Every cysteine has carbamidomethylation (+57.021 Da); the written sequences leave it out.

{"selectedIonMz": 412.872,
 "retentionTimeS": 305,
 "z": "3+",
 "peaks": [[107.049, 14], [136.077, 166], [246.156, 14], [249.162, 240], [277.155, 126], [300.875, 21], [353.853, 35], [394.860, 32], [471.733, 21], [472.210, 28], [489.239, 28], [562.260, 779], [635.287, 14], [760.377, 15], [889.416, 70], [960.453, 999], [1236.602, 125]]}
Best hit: LYAERDENAR
Match probability: 99%
Modifications: none
Elemental formula: C51H81N17O19
Calculated monoisotopic mass: 1235.5895 Da
Share of listed intensity explained: 95%
Measured neutral mass: 1235.594 Da
Peak assignments:
136.08	imm(Y)
246.16	y2
249.16	a2
277.16	b2
472.21	y4-NH3
489.24	y4
562.26	y9(2+)
760.38	y6
889.42	y7
960.45	y8
1236.60	parent

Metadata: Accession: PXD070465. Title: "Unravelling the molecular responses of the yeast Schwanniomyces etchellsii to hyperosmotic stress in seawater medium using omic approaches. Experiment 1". Experimental condition: organism: Schwanniomyces etchellsii; strain: CECT 11406; material: yeast cells. Protease for the digest: trypsin. The instrument was TripleTOF 6600+.